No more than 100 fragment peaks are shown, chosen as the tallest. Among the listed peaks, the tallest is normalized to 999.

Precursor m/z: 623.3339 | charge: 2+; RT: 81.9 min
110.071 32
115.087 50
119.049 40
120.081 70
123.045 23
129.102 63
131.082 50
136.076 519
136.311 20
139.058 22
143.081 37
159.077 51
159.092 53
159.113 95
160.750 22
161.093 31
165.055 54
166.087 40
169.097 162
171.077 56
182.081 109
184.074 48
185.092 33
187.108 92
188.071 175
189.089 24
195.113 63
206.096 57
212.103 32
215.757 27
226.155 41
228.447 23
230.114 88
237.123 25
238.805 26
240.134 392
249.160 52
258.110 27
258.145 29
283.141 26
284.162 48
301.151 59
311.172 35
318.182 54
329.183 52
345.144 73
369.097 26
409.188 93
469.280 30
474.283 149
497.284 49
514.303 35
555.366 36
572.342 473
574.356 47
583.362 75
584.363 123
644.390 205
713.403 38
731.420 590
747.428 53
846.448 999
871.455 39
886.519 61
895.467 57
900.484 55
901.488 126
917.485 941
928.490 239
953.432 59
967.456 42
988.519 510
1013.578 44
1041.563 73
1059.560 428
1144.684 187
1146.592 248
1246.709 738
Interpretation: VSAAADSAVRLW, probability 0.99
Modified residues: none; Calculated monoisotopic mass: 1244.6513 Da; Precursor mass error: +1.5 ppm; Explained intensity: 57%; Cleavages seen: 10 of 11; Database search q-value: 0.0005; Protein match: Elongator complex protein 2 (ELP2, Q6IA86); Residues: 131-142; Species: Homo sapiens
Fragment assignments:
mz,ion
115.087,int. AA-CO
131.082,int. SA-CO
143.081,int. AA
159.077,int. SA
159.092,imm W
159.113,a(2)
169.097,b(2)-H2O
187.108,b(2)
212.103,int. SAA-H2O
230.114,int. SAA
240.134,b(3)-H2O
258.110,int. AAD
258.145,b(3)
301.151,int. SAAA
311.172,b(4)-H2O
318.182,y(2)
329.183,b(4)
474.283,y(3)
644.390,y(5)
731.420,y(6)
846.448,y(7)
917.485,y(8)
928.490,b(10)
988.519,y(9)
1013.578,a(11)
1041.563,b(11)
1059.560,y(10)
1146.592,y(11)

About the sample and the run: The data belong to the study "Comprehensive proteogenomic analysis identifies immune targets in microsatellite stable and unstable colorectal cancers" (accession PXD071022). Sample from Homo sapiens. Sample conditions: material: primary tumor tissue (colon); clinical group: colorectal adenocarcinoma; extract: HLA class I peptides (W6/32 immunoprecipitation). The peptides were not produced by a protease digestion step. Spectra were acquired on Orbitrap Ascend.